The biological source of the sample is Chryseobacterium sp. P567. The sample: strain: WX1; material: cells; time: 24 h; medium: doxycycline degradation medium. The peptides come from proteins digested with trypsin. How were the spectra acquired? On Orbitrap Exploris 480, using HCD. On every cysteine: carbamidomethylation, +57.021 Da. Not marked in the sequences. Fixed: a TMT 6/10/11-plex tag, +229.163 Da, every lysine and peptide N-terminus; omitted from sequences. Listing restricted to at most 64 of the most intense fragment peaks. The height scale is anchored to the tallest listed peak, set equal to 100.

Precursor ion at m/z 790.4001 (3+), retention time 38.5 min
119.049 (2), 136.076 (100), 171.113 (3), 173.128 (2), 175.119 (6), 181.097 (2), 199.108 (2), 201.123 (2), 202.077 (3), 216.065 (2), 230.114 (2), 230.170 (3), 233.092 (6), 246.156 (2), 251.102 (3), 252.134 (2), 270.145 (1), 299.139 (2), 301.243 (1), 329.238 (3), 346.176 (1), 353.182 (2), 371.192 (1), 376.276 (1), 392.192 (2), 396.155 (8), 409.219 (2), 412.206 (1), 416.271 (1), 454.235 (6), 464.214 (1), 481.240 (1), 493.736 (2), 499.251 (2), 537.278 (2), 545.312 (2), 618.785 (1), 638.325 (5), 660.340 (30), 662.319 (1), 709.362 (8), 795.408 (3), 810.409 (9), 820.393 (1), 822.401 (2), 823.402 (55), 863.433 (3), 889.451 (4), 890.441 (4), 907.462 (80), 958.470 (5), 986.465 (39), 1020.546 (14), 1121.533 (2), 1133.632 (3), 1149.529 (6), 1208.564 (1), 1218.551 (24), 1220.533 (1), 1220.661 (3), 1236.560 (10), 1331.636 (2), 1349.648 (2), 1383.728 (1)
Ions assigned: y1 (175.12) | y2 (246.16) | y3 (409.22) | y4 (537.28) | y5 (638.33) | y6 (709.36) | y7 (810.41) | y8 (907.46) | y8(2+) (454.24) | y9 (1020.55) | y10 (1133.63) | y11 (1220.66) | y12 (1383.73) | b1 (329.24) | b2 (416.27) | b3 (545.31) | b4 (660.34) | b5 (823.40) | b6 (986.47) | b7 (1149.53) | b8 (1236.56) | b9 (1349.65) | y3-NH3 (392.19) | y6-H2O(2+) (346.18) | y8-H2O (889.45) | y8-NH3 (890.44) | b8-H2O (1218.55) | b9-H2O (1331.64) | a1 (301.24) | a5 (795.41) | a6 (958.47) | a7 (1121.53) | a8 (1208.56) | internal PT-CO (171.11) | internal SI-CO (173.13) | internal PT-H2O (181.10) | internal PT (199.11) | internal SI (201.12) | internal TQ (230.11) | internal YS-H2O (233.09) | internal YS (251.10) | internal PTA-H2O (252.13) | internal PTA (270.15) | internal PTAT (371.19) | internal ATQY (464.21) | internal PTATQ (499.25) | imm. Y (136.08) | cleaved tag (230.17)
Hits:
1) VSEDYYYSILPTATQYAR (0.99)
Mods: only the fixed ones
Chemical formula: C106[13C]4H162N23[15N]O34
Calculated mass: 2368.1790 Da
Intensity explained: 93%
Bonds covered: 17 of 17
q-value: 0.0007
Measured neutral mass: 2368.178 Da
Order taken from the database: none